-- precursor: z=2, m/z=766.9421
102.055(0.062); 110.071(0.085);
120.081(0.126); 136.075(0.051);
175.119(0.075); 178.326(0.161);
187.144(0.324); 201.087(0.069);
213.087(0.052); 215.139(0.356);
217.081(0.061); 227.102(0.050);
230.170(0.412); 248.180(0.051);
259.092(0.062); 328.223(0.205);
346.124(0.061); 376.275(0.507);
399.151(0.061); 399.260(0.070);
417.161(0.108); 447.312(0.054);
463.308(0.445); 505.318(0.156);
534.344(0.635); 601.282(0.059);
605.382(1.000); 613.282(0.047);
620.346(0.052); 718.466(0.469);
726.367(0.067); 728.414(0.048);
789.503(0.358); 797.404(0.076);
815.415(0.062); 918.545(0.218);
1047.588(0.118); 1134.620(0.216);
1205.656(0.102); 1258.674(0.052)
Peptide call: TLLASEEAIAASK(tmt) (0.99)
Modifications: a TMT 6/10/11-plex tag on K13 | Monoisotopic mass: 1531.8660 Da | Mass error: +2.4 ppm | Matched intensity: 84% | Bonds covered: 11 of 12 | Protein match: Myomesin-1 (Myom1, Q62234) | Residues: 181-193 | Organism: Mus musculus | Residues whose order the peaks leave open: T1-L2
Fragment assignments:
102.055,imm E
187.144,a2
201.087,EA internal
215.139,b2
217.081,SE internal
230.170,tag ion
259.092,EE internal
328.223,b3
346.124,SEE internal
376.275,y1
399.260,b4
417.161,ASEE internal
463.308,y2
534.344,y3
605.382,y4
718.466,y5
726.367,b7-H2O
789.503,y6
797.404,b8-H2O
815.415,b8
918.545,y7
1047.588,y8
1134.620,y9
1205.656,y10

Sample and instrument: Sampled organism(s): Mus musculus. Sample details: strain: C57BL/6J; material: quadriceps muscle; extract: TiO2 phosphopeptide enrichment (acetyl-lysine flow-through); sex: male; mixed groups: young, aged, aged + Corylin, pooled reference. The proteins were cleaved with trypsin. Run on Orbitrap Fusion Lumos.